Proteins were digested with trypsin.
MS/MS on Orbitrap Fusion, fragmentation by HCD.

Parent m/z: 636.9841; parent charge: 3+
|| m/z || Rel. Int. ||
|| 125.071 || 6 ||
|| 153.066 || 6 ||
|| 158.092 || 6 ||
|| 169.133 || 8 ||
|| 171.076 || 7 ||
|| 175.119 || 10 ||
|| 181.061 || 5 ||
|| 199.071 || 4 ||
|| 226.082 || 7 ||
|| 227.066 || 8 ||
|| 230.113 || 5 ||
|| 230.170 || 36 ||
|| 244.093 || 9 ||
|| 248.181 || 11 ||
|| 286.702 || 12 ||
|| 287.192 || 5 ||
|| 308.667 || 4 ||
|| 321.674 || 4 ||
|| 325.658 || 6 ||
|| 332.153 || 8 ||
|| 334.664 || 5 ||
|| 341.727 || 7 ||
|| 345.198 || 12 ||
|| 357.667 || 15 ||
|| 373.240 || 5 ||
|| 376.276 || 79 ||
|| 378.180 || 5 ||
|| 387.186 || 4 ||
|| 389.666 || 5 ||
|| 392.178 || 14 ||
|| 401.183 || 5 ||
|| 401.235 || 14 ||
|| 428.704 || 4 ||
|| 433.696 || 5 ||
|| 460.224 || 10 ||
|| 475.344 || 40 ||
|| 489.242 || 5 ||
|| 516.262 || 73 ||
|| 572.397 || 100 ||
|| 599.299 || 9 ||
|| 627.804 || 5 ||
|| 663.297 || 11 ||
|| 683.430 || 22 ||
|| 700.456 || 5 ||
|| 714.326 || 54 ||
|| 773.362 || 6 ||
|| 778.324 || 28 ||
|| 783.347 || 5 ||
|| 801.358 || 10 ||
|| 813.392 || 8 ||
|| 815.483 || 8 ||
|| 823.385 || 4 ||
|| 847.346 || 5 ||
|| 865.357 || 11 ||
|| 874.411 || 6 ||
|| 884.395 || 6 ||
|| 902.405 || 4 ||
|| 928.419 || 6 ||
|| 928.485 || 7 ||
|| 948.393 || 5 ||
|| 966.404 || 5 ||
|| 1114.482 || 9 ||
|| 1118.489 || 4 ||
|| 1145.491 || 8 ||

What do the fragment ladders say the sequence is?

Precursor m/z 636.9841, charge 3+, neutral mass 1907.930 Da.

y series, C-terminal end first, starting from the mass of water plus a proton (19.018):
y1 376.276: +357.258 = K(+229.16)
y2 475.344: +99.068 = V
y3 572.397: +97.053 = P
y4 700.456: +128.059 = Q
y5 815.483: +115.027 = D
Going from the last y ion to the whole peptide (MH+): 1093.45 = residues left unassigned

From the N-terminus, the b series, with one proton (1.007) as its origin:
b1 287.192: +286.185 = G with the terminal +229.16
b2 401.235: +114.043 = N
b3 516.262: +115.027 = D
b4 663.297: +147.035 = M(+15.99)
b5 778.324: +115.027 = D
b6 865.357: +87.033 = S
b7 966.404: +101.047 = T

b 966.404 plus y 815.483 differs from the neutral mass plus two protons by 128.06 = Q

The spectrum is assigned to (tmt)-GNDM(ox)DSTQDQPVK(tmt), calculated mass 1907.930 Da.

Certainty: very high
Assignments:
| m/z | ion |
|---|---|
| 376.28 | y1 |
| 475.34 | y2 |
| 572.40 | y3 |
| 286.70 | y3²⁺ |
| 700.46 | y4 |
| 815.48 | y5 |
| 287.19 | b1 |
| 401.24 | b2 |
| 516.26 | b3 |
| 663.30 | b4 |
| 778.32 | b5 |
| 865.36 | b6 |
| 966.40 | b7 |
| 683.43 | y4-NH3 |
| 599.30 | b4-CH4SO |
| 714.33 | b5-CH4SO |
| 801.36 | b6-CH4SO |
| 847.35 | b6-H2O |
| 902.41 | b7-CH4SO |
| 948.39 | b7-H2O |
| 1145.49 | b9-CH4SO |
| 373.24 | a2 |
| 230.11 | internal TQ |
| 244.09 | internal QD |
| 230.17 | tag ion |